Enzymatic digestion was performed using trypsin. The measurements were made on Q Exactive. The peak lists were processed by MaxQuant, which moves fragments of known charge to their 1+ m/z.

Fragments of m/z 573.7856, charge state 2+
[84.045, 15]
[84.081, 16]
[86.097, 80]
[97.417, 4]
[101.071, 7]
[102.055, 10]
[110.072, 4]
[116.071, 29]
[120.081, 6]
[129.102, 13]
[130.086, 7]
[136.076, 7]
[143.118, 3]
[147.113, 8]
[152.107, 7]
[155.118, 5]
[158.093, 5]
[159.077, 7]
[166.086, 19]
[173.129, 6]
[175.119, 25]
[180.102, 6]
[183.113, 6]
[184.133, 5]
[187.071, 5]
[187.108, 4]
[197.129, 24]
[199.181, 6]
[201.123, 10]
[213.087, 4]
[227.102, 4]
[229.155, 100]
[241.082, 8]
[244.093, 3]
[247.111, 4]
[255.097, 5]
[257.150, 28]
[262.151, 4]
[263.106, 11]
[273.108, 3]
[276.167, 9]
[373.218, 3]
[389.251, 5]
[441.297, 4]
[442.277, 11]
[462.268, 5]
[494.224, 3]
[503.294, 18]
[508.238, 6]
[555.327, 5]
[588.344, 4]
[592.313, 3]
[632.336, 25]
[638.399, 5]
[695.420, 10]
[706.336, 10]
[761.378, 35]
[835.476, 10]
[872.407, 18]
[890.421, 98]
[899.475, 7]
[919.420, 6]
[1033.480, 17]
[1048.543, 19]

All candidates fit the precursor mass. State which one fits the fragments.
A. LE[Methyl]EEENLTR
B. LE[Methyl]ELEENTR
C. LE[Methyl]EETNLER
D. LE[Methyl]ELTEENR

A: LE[Methyl]EEENLTR. The b and y ions that match come to 9 for A, 6 for B, 6 for C and 5 for D.

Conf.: strong
Assignments:
175.119 y1
276.167 y2
389.251 y3
503.294 y4
632.336 y5
761.378 y6
890.421 y7
1033.480 y8
257.150 b2
158.093 y1-NH3
872.407 y7-H2O
508.238 y8-H2O++
229.155 a2
244.093 int(EN)
255.097 int(E[Methyl]E-H2O)
273.108 int(E[Methyl]E)
84.045 imm. E-H2O
86.097 imm. L/I
102.055 imm. E